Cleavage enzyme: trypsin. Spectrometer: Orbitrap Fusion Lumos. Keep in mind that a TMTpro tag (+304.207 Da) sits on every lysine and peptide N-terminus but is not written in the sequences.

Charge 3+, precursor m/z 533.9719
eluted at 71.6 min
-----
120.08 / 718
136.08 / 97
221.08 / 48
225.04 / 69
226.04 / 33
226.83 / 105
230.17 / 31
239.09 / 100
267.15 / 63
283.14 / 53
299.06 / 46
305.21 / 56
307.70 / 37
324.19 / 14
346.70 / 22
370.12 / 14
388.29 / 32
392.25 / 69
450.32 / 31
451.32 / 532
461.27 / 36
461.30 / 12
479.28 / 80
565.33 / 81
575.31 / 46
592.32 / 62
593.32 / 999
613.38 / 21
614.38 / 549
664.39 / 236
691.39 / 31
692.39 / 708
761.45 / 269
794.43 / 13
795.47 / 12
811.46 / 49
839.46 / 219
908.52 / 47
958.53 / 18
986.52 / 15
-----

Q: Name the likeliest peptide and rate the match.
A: SSNVFFYK
Estimated confidence: 0.99
Runners-up: none

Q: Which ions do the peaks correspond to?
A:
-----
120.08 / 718 imm F
136.08 / 97 imm Y
221.08 / 48 none
225.04 / 69 none
226.04 / 33 none
226.83 / 105 none
230.17 / 31 none
239.09 / 100 none
267.15 / 63 none
283.14 / 53 none
299.06 / 46 none
305.21 / 56 whole tag
307.70 / 37 y2(2+)
324.19 / 14 none
346.70 / 22 none
370.12 / 14 none
388.29 / 32 none
392.25 / 69 b1
450.32 / 31 none
451.32 / 532 y1
461.27 / 36 b2-H2O
461.30 / 12 none
479.28 / 80 b2
565.33 / 81 a3
575.31 / 46 b3-H2O
592.32 / 62 none
593.32 / 999 b3
613.38 / 21 none
614.38 / 549 y2
664.39 / 236 a4
691.39 / 31 none
692.39 / 708 b4
761.45 / 269 y3
794.43 / 13 none
795.47 / 12 none
811.46 / 49 a5
839.46 / 219 b5
908.52 / 47 y4
958.53 / 18 a6
986.52 / 15 b6
-----

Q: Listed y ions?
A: y1, y2, y3 and y4.